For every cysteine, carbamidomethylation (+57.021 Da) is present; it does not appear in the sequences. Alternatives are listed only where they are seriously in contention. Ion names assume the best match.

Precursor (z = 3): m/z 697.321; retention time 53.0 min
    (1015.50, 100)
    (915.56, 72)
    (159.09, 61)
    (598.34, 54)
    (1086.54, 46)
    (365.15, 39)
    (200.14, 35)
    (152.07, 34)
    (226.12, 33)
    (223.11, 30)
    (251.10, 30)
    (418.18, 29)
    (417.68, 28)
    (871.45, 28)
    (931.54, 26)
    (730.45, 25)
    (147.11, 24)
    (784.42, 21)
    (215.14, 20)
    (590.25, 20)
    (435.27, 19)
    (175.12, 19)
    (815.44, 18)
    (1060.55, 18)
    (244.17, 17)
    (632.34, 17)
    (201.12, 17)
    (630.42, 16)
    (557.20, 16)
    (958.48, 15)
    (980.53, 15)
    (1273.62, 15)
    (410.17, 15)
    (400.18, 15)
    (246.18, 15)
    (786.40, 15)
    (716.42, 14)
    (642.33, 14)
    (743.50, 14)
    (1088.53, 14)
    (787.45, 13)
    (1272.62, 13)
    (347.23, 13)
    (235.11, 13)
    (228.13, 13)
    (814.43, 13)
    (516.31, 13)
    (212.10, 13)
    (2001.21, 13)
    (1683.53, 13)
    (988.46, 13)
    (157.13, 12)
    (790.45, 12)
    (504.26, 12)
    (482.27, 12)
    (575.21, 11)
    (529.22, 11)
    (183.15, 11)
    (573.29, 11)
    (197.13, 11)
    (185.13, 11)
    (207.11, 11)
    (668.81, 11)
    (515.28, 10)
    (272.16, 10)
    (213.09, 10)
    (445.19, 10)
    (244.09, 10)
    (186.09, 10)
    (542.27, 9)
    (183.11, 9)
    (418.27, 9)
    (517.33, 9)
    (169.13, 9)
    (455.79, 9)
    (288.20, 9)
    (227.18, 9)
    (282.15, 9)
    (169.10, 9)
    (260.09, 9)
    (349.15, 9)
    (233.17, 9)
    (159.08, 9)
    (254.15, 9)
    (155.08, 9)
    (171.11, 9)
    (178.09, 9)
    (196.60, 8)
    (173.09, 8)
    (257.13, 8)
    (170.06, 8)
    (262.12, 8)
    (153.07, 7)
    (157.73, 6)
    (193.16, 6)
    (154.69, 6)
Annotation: 175.12 (y1 +R) | 288.20 (y2 +L) | 435.27 (y3 +F) | 598.34 (y4 +Y) | 784.42 (y5 +W) | 871.45 (y6 +S) | 958.48 (y7 +S) | 1015.50 (y8 +G) | 1086.54 (y9 +A) | 1272.62 (y10 +W) | 213.09 (b2-H2O) | 575.21 (b5-H2O) | 159.09 (immonium W) | 1273.62 (y10 M+1)
Best match: ETNTM(+15.99)PQWAGSSWYFLR
Assignment confidence: very high
Calculated monoisotopic mass: 2088.9364 Da
Intensity explained: 26%
Cleavages seen: 10 of 16
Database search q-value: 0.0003
Organism: Anaerostipes caccae
Measured neutral mass: 2088.941 Da
Order taken from the database: E1-Q7

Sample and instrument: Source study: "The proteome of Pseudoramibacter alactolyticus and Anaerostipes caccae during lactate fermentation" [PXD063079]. Organisms in this study: Anaerostipes caccae and Pseudoramibacter alactolyticus. Sample conditions: material: cells; time: mid-exponential phase. For digestion, trypsin was used. Instrument used: Q Exactive. Fragmentation used: HCD.